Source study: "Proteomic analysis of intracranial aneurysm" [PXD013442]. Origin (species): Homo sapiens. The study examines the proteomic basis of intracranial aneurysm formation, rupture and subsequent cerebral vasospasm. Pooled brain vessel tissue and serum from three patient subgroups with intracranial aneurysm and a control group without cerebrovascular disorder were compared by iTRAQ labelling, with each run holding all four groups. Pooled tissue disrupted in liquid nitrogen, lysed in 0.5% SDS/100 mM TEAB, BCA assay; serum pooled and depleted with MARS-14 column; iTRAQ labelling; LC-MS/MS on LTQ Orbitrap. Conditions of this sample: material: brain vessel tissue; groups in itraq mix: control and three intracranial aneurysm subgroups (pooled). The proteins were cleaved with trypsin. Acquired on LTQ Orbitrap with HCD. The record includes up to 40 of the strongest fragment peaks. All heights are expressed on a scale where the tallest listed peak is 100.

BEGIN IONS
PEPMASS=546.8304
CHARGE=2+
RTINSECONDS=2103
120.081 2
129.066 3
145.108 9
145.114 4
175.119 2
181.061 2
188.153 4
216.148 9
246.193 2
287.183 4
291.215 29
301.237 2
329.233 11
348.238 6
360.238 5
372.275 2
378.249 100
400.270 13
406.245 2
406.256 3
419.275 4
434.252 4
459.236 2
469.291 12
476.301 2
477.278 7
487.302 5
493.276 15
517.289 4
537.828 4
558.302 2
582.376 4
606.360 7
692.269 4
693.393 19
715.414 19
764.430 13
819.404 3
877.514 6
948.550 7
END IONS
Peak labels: y1 at 291.215; y2 at 378.249; y3 at 493.276; y4 at 606.360; y5 at 693.393; y6 at 764.430; y7 at 877.514; b1 at 216.148; b2 at 329.233; b3 at 400.270; b4 at 487.302; b6 at 715.414; y2-18 at 360.238; b4-18 at 469.291; b5-18 at 582.376; a1 at 188.153; a2 at 301.237; a3 at 372.275; prec-18^2 at 537.828
Putative peptide: (itraq4)-ALASIDSK(itraq4)
ID confidence: firm, 99%
Explained intensity: 77%; Bond coverage: 7 of 7; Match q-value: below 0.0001; Source protein: Vinculin (VCL, P18206); Observed mass: 1091.646 Da; Residues whose order the peaks leave open: none